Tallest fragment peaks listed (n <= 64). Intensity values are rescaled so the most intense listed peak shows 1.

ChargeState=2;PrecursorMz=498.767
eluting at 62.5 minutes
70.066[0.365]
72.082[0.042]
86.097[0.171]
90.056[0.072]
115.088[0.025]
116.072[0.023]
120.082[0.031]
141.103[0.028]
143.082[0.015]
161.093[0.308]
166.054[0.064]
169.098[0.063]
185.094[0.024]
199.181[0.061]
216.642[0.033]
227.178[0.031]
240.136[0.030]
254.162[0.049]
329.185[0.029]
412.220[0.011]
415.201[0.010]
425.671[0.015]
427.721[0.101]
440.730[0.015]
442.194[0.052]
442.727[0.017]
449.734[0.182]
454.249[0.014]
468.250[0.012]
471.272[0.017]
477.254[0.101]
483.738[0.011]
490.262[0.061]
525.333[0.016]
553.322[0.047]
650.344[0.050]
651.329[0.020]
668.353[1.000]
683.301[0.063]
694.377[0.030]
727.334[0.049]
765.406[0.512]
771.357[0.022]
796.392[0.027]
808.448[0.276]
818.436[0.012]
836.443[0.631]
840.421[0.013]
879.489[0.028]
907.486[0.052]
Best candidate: RPWLDPAAA, probability 99%
Modifications: none
Backbone bonds with an ion: 7 of 8
Protein's organism: Homo sapiens
Marked peaks: 90.056 y_1, 161.093 y_2, 329.185 y_4, 840.421 y_8, 254.162 b_2, 553.322 b_4, 668.353 b_5, 765.406 b_6, 836.443 b_7, 907.486 b_8, 454.249 b_8 2+, 143.082 y_2-H2O, 650.344 b_5-H2O, 651.329 b_5-NH3, 818.436 b_7-H2O, 525.333 a_4, 808.448 a_7, 879.489 a_8, 490.262 parent-NH3 2+, 141.103 int PA-CO, 169.098 int PA, 240.136 int PAA, 415.201 int WLD, 70.066 imm P, 86.097 imm L/I

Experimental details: Sample source (organism): Homo sapiens. Sample details: extract: MHC class I immunoprecipitated peptides. These are peptides measured without any protease digest. Which instrument? orbitrap.